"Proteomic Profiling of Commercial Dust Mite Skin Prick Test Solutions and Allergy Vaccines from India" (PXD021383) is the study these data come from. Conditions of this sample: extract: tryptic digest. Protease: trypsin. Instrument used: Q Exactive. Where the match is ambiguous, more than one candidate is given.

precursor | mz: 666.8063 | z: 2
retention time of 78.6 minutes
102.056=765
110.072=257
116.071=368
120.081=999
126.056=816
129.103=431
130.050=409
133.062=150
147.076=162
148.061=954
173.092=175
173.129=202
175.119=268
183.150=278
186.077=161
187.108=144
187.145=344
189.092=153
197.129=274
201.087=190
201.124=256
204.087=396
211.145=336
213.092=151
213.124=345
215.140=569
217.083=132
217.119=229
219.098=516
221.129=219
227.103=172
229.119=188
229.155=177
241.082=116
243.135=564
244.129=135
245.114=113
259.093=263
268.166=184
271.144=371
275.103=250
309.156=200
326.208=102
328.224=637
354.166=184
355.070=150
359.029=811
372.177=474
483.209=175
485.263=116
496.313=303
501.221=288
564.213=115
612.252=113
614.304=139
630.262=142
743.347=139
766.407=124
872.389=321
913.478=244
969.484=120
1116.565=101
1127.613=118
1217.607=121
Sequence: IEELEEELEAE (99%)
Monoisotopic mass: 1331.5980 Da
Bond coverage: 8 of 10
Protein match: Myosin heavy chain (RDWZM_004835, A0A9Q0RKC4)
Position in protein: 1160-1170
Termini: one end was not made by the enzyme
Order not shown by the fragments: I1-E2, L8-E9
Peak identities:
102.056=765 "imm(E)"
110.072=257 "?"
116.071=368 "?"
120.081=999 "?"
126.056=816 "?"
129.103=431 "?"
130.050=409 "y1-18"
133.062=150 "?"
147.076=162 "?"
148.061=954 "y1"
173.092=175 "?"
173.129=202 "?"
175.119=268 "?"
183.150=278 "?"
186.077=161 "?"
187.108=144 "?"
187.145=344 "?"
189.092=153 "?"
197.129=274 "?"
201.087=190 "y2-18"
201.124=256 "?"
204.087=396 "?"
211.145=336 "?"
213.092=151 "?"
213.124=345 "?"
215.140=569 "a2"
217.083=132 "?"
217.119=229 "?"
219.098=516 "y2"
221.129=219 "?"
227.103=172 "?"
229.119=188 "?"
229.155=177 "?"
241.082=116 "?"
243.135=564 "b2"
244.129=135 "?"
245.114=113 "?"
259.093=263 "?"
268.166=184 "?"
271.144=371 "?"
275.103=250 "?"
309.156=200 "?"
326.208=102 "?"
328.224=637 "?"
354.166=184 "b3-18"
355.070=150 "?"
359.029=811 "?"
372.177=474 "b3"
483.209=175 "?"
485.263=116 "b4"
496.313=303 "?"
501.221=288 "int EELE"
564.213=115 "?"
612.252=113 "?"
614.304=139 "b5"
630.262=142 "?"
743.347=139 "b6"
766.407=124 "?"
872.389=321 "b7"
913.478=244 "?"
969.484=120 "?"
1116.565=101 "?"
1127.613=118 "?"
1217.607=121 "?"